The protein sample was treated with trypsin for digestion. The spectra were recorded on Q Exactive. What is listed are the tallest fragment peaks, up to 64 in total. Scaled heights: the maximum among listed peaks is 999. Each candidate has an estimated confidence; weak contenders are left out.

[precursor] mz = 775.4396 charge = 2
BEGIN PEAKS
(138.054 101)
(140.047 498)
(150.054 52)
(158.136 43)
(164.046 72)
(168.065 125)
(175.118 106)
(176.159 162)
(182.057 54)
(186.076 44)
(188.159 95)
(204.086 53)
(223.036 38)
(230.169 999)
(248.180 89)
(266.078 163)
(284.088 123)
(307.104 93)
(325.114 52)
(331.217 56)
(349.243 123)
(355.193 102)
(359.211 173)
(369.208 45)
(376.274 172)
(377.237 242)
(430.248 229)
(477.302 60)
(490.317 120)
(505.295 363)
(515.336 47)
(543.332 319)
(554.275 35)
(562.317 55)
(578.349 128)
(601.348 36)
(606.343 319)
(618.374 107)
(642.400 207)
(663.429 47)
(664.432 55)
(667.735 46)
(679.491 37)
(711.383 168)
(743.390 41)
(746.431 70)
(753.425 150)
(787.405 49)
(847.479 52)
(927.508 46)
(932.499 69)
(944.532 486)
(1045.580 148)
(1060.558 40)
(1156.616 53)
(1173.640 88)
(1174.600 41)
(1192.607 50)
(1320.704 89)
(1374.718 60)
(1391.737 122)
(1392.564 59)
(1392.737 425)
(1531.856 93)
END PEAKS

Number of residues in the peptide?
It contains 9 residues.

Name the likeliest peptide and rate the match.
(+229.16)-FQTPTQQNK(+229.16)
Confidence: confident
Other candidates: -

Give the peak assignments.
230.169 intact tag; 944.532 y6; 505.295 b2; 606.343 b3; 377.237 b1; 376.274 y1; 1045.580 y7; 578.349 a3; 349.243 a1; 490.317 y2; 618.374 y3; 1173.640 y8; 746.431 y4; 932.499 b6; 477.302 a2; 847.479 y5; 927.508 y6-NH3; 1174.600 b8; 1060.558 b7; 601.348 y3-NH3